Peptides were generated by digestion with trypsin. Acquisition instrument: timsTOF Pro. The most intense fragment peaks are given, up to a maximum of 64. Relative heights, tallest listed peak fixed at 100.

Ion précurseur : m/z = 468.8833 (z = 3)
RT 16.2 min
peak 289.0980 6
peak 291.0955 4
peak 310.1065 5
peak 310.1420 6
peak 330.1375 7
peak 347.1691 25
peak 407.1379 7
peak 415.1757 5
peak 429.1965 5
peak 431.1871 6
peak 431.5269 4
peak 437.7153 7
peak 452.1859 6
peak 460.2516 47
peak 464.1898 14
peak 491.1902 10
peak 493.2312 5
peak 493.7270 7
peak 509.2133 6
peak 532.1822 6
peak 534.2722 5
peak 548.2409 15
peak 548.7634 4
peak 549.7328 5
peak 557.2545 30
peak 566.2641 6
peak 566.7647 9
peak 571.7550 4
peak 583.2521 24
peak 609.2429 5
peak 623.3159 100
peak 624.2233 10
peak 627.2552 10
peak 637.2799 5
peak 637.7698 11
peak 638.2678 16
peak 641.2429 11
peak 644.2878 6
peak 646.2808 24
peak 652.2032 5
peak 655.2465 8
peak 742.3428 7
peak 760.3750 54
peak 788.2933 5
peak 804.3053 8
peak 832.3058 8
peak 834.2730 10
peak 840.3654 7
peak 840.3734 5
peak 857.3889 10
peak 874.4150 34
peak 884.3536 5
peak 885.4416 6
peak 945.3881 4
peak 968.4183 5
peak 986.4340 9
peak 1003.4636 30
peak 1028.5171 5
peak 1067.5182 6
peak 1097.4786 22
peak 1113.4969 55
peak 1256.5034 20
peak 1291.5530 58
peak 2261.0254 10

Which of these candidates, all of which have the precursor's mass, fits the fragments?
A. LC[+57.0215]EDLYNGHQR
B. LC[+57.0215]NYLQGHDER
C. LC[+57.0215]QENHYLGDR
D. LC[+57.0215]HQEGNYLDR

Option C: LC[+57.0215]QENHYLGDR. Matched fragment ions of the b and y series: 3 for A, 5 for B, 11 for C and 3 for D.

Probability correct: 99%
What each peak is: y3 = 347.1691 | y4 = 460.2516 | y5 = 623.3159 | y6 = 760.3750 | y7 = 874.4150 | y7^2 = 437.7153 | y8 = 1003.4636 | y9^2 = 566.2641 | y10 = 1291.5530 | y10^2 = 646.2808 | y10^3 = 431.1871 | b7 = 945.3881 | y3-NH3 = 330.1375 | y7-NH3 = 857.3889 | y7-NH3^2 = 429.1965 | y8-NH3 = 986.4340 | y8-H2O^2 = 493.2312 | y8-NH3^2 = 493.7270 | y9-H2O = 1113.4969 | y9-H2O^2 = 557.2545 | y10-H2O^2 = 637.2799 | y10-NH3^2 = 637.7698 | b5-H2O = 627.2552 | b7-H2O^2 = 464.1898 | b9-H2O = 1097.4786 | b9-NH3^2 = 549.7328 | C[+57.0215]Q internal = 289.0980 | NHY internal = 415.1757 | QENH internal = 509.2133 | C[+57.0215]QEN internal = 532.1822 | y10-NH3^2 M+1 = 638.2678